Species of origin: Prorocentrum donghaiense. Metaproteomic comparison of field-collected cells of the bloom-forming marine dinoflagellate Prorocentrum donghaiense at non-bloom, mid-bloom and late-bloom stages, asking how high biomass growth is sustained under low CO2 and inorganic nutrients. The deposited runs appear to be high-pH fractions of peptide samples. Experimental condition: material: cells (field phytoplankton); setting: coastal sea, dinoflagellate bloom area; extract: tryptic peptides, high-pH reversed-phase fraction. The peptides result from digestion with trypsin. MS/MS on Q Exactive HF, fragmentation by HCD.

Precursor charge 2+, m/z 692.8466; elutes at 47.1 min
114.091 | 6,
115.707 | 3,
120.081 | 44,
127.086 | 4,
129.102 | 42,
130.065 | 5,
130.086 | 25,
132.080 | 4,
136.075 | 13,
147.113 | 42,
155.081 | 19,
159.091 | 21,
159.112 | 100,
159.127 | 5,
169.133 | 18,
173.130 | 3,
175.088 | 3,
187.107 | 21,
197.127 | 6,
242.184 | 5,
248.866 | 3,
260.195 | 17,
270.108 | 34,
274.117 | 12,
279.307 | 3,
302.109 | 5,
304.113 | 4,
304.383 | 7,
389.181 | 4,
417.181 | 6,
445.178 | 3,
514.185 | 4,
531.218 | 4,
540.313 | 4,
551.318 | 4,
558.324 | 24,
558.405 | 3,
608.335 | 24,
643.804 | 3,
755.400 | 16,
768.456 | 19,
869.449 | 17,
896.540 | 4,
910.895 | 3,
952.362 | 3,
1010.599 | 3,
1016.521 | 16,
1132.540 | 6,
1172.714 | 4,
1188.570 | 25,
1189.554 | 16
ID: VPGDFNFGSGFLK [99%]
Mods: none
Monoisotopic mass: 1383.6823 Da
Precursor error: -2.6 ppm
Intensity explained: 49%
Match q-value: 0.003
Order not shown by the fragments: V1-P2, G3-D4, S9-F11
Assigned peaks: 120.081 [immonium F]; 129.102 [y1-H2O]; 130.086 [y1-NH3]; 147.113 [y1]; 169.133 [a2]; 197.127 [b2]; 242.184 [y2-H2O]; 260.195 [y2]; 270.108 [PGD internal]; 531.218 [PGDFN internal]; 551.318 [y5]; 608.335 [y6]; 755.400 [y7]; 869.449 [y8]; 1016.521 [y9]; 1188.570 [y11]